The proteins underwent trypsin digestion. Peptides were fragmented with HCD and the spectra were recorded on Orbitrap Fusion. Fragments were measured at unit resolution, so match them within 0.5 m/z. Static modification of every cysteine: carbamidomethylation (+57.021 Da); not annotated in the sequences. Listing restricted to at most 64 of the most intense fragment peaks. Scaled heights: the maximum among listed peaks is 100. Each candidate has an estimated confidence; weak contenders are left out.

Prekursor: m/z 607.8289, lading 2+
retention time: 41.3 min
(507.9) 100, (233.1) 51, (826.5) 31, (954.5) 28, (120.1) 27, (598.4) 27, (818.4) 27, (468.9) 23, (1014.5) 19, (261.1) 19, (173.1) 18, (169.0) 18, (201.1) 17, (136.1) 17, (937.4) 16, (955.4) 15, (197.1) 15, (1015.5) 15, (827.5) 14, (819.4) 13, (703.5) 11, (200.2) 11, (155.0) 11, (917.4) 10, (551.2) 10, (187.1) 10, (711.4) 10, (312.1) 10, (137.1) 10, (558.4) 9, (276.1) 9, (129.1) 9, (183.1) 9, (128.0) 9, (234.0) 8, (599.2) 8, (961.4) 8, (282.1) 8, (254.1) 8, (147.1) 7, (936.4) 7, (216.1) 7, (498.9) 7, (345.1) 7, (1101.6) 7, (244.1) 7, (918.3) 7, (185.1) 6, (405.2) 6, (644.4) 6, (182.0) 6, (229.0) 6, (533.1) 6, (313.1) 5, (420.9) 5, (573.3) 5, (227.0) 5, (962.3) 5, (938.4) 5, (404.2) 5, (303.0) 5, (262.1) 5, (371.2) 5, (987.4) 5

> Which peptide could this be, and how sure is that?
IFQDISQEVK[Label:13C(6)15N(2)]
Est. probability: 0.99
Other contenders: n/a

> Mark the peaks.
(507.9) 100 ?, (233.1) 51 a2, (826.5) 31 y7, (954.5) 28 y8, (120.1) 27 imm F, (598.4) 27 y5, (818.4) 27 ?, (468.9) 23 y8-H2O++, (1014.5) 19 ?, (261.1) 19 b2, (173.1) 18 ?, (169.0) 18 ?, (201.1) 17 ?, (136.1) 17 ?, (937.4) 16 y8-NH3, (955.4) 15 y8 isotope, (197.1) 15 ?, (1015.5) 15 ?, (827.5) 14 y7 isotope, (819.4) 13 ?, (703.5) 11 ?, (200.2) 11 ?, (155.0) 11 y1, (917.4) 10 ?, (551.2) 10 y9++, (187.1) 10 ?, (711.4) 10 y6, (312.1) 10 ?, (137.1) 10 ?, (558.4) 9 ?, (276.1) 9 ?, (129.1) 9 ?, (183.1) 9 ?, (128.0) 9 ?, (234.0) 8 ?, (599.2) 8 y5 isotope, (961.4) 8 b8, (282.1) 8 ?, (254.1) 8 y2, (147.1) 7 ?, (936.4) 7 y8-H2O, (216.1) 7 ?, (498.9) 7 ?, (345.1) 7 ?, (1101.6) 7 y9, (244.1) 7 ?, (918.3) 7 ?, (185.1) 6 ?, (405.2) 6 ?, (644.4) 6 ?, (182.0) 6 ?, (229.0) 6 ?, (533.1) 6 ?, (313.1) 5 ?, (420.9) 5 ?, (573.3) 5 ?, (227.0) 5 ?, (962.3) 5 b8 isotope, (938.4) 5 y8-NH3 isotope, (404.2) 5 ?, (303.0) 5 ?, (262.1) 5 ?, (371.2) 5 b3-H2O, (987.4) 5 ?